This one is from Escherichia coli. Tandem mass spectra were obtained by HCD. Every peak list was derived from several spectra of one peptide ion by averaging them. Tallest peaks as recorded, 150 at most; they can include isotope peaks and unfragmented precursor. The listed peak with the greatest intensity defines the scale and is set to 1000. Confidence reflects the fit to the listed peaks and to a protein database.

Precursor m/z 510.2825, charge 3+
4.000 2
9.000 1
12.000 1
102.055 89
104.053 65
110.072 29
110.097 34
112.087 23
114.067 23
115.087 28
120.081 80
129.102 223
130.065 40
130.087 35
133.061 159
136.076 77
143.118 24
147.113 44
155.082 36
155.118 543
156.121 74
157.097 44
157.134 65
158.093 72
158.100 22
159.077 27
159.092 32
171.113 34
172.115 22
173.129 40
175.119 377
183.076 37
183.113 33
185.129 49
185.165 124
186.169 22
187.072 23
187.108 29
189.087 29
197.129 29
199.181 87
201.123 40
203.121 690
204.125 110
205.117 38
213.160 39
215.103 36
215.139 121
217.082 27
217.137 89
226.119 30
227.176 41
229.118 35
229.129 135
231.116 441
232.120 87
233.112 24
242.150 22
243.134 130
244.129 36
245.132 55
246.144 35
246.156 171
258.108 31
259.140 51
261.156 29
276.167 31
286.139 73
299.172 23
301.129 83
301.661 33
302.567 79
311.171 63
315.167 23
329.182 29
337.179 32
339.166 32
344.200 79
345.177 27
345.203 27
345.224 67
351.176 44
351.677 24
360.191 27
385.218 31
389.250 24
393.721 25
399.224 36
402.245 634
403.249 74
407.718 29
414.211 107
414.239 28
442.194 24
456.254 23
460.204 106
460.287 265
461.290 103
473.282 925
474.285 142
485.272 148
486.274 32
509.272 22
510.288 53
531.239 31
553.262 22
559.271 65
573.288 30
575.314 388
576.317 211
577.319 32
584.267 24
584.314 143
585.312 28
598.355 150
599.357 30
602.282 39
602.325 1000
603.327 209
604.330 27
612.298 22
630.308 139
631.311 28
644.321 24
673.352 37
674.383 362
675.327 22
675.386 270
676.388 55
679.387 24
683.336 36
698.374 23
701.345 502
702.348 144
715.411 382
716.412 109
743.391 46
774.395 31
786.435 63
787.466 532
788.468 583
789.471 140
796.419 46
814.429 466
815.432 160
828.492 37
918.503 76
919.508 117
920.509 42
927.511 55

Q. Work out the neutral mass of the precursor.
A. First m/z − 1.00728, then × 3: 1527.826 Da.

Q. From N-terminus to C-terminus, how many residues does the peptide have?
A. Length: 15 residues.

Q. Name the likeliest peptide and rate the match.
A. SEKDVAALLEAGVAR
Certainty: secure
Runners-up: none

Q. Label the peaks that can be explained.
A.
ion	m/z
y6	602.325
y5	473.282
y4	402.245
b7	701.345
b8	814.429
y7	715.411
y1	175.119
int GV-CO	129.102
y6 13C	603.327
y2	246.156
b8 13C	815.432
b7 13C	702.348
y6-H2O	584.314
y5 13C	474.285
b6	630.308
y2-NH3	229.129
int LE	243.134
int LE-CO	215.139
y7 13C	716.412
b4	460.204
imm. E	102.055
int LL-CO	199.181
y4 13C	403.249
int DVA	286.139
y1-NH3	158.093
y3	345.224
int AL-CO	157.134
b5	559.271
a8	786.435
b9	927.511
p+++	510.288
int AL	185.129
b8-H2O	796.419
b7++	351.176
int GV	157.097
int LL	227.176
a7	673.352
y8	828.492
int DV	215.103
int KD	244.129
b7-H2O	683.336
int VA	171.113
y4-NH3	385.218
int EAG	258.108
a2	189.087
b8++	407.718
int DV-CO	187.108
int KDVA	414.239
b6 13C	631.311
y6-H2O 13C	585.312
b2	217.082
b3	345.177
y6 13C2	604.330
b7++ 13C	351.677
int VA-CO	143.118
b4-H2O	442.194
y5-NH3	456.254
imm. R-NH3	112.087
int AGVA	299.172
b6-H2O	612.298
int VAA	242.150

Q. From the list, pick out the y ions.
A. y1, y2, y3, y4, y5, y6, y7 and y8.

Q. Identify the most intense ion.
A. m/z 602.325 is identified as y6, representing the last 6 residues (EAGVAR), charge 1+.

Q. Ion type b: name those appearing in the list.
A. b2, b3, b4, b5, b6, b7, b8 and b9.

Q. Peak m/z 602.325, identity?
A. The m/z 602.325 peak is y6, meaning the last 6 residues (EAGVAR), charge 1+.